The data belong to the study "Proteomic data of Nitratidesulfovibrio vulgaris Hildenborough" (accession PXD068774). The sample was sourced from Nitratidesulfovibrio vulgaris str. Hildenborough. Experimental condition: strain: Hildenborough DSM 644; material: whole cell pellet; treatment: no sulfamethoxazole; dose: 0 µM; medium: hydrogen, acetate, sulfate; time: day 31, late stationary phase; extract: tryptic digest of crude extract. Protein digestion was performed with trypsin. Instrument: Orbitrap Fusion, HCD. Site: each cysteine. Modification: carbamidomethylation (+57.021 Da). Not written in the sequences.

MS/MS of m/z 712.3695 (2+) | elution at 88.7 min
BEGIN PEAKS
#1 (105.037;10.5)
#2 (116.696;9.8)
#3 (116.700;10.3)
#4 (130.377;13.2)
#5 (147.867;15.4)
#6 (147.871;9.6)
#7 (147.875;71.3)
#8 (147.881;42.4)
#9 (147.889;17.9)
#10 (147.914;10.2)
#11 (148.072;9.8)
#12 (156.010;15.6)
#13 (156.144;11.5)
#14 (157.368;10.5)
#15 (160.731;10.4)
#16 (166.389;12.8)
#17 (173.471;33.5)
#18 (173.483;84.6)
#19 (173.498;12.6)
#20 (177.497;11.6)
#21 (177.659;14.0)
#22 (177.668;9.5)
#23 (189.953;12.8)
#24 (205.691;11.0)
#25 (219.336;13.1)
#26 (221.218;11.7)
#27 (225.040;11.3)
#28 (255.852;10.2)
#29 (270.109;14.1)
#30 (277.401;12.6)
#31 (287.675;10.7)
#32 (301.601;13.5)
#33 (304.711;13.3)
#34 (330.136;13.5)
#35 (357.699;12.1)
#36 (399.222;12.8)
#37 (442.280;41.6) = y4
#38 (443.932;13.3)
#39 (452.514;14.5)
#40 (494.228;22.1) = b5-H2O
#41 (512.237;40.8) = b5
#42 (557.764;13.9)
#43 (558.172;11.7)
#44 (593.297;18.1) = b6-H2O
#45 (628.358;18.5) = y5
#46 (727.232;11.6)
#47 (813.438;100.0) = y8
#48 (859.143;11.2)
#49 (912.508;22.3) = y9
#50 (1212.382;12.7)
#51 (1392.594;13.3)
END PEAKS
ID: (pyro)-QIADTVGGAWPGLR
P(correct): 90%
Molecular formula: C64H98N18O19
Calculated monoisotopic mass: 1422.7256 Da
Error: -0.8 ppm
Share of listed intensity explained: 27%
Backbone bonds with an ion: 4 of 13
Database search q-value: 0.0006
Organism: Nitratidesulfovibrio vulgaris
Order not fixed by the main ion series: Q1-T5, G7-A9, P11-R14